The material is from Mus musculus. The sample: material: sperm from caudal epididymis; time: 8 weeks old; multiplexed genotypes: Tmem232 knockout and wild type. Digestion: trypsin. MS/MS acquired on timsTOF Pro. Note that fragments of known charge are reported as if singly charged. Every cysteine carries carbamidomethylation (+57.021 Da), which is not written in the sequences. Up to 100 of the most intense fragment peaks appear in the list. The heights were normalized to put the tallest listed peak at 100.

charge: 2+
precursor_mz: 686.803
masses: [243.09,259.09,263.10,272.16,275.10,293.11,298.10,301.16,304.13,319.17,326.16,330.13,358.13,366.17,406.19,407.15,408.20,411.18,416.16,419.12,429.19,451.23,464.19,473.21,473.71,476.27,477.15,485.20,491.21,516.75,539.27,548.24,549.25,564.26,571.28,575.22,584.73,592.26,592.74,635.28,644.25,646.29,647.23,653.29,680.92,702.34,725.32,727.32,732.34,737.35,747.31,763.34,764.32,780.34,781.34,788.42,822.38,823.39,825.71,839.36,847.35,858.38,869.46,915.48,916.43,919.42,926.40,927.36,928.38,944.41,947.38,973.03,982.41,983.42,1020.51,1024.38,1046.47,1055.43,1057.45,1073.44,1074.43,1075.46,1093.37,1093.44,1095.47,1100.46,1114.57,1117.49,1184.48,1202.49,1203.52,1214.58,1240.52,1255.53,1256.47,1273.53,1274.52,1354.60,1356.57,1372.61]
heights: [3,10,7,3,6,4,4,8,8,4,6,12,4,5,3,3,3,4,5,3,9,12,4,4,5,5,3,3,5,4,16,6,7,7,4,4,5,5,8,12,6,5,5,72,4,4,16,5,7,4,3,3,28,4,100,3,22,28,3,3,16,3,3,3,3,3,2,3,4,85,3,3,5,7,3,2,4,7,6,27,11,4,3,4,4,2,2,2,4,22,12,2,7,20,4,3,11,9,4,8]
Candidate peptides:
1. VAEEYQDSFER, 99%
Mods: none; Molecular formula: C59H85N15O23; Intensity explained: 50%; Cleavages seen: 7 of 10; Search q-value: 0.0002; Species: Mus musculus; Residues the ladder does not order: D7-S8, F9-R11
Explained peaks: y3 451.23; y5 653.29; y6 781.34; y7 944.41; y8 1073.44; y9 1202.49; y10 1273.53; b5 592.26; y5-H2O 635.28; y6-H2O 763.34; y6-NH3 764.32; y7-H2O 926.40; y7-NH3++ 464.19; y8-H2O 1055.43; y9-H2O 1184.48; y9-H2O++ 592.74; y10-H2O 1255.53; b4-H2O 411.18; a3 272.16; int EY-H2O 275.10; int EY 293.11; int AEE 330.13